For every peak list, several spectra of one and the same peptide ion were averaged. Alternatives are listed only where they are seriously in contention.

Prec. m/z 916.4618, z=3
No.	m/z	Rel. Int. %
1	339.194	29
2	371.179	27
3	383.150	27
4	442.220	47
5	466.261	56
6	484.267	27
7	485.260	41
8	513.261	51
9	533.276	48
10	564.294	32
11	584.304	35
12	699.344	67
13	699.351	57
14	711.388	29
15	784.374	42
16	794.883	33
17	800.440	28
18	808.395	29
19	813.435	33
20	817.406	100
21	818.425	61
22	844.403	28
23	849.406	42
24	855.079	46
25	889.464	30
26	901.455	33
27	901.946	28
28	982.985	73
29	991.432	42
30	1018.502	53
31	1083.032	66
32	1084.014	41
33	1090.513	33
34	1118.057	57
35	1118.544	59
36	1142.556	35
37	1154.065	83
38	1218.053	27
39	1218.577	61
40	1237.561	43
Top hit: ALQEAAEAYLVGLFEDTNLC(cam)AIHAK (confidence 0.90)
Mods: carbamidomethylation on C20
Calculated mass: 2746.3636 Da
Backbone bonds with an ion: 10 of 24
Source protein: Histone H3.2 (H3C2, P69246)
Residues whose order the peaks leave open: A1-L2, E7-A8, Y9-L10, G12-E15, D16-L19, C20-K25
Fragment annotation: y6 699.35; y10 1142.56; y14^2 794.88; y15^2 844.40; y20^2 1118.06; y22^2 1218.05; y23^3 855.08; b4 442.22; b5 513.26; b6 584.30; b8 784.37; a5 485.26; y20^2 iso1 1118.54

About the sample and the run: Organism of origin: Zea mays. Fragmentation: CID.